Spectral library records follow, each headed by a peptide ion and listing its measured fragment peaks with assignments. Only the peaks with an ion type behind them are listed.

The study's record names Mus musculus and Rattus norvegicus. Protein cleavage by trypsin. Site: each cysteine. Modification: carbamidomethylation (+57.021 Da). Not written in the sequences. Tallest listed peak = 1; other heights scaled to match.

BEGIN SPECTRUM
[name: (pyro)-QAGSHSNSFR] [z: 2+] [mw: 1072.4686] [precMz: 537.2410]
110.072 0.54 immonium H
120.081 0.12 immonium F
158.092 0.09 y1-NH3
175.119 0.26 y1
183.076 0.07 b2
225.098 0.08 int. SH
365.177 0.24 y6-H2O++
374.180 0.42 y6++
408.692 0.09 y7-H2O++
409.218 0.10 y3
417.700 0.05 y7++
436.192 0.24 a5
446.182 0.10 b5-H2O
464.189 0.19 b5
523.261 0.23 y4
528.234 0.36 p-H2O++
551.220 0.05 b6
592.282 0.07 y5-H2O
610.294 1.00 y5
665.269 0.08 b7
747.354 0.23 y6
752.299 0.07 b8
END SPECTRUM
Confidence: very strong, 99%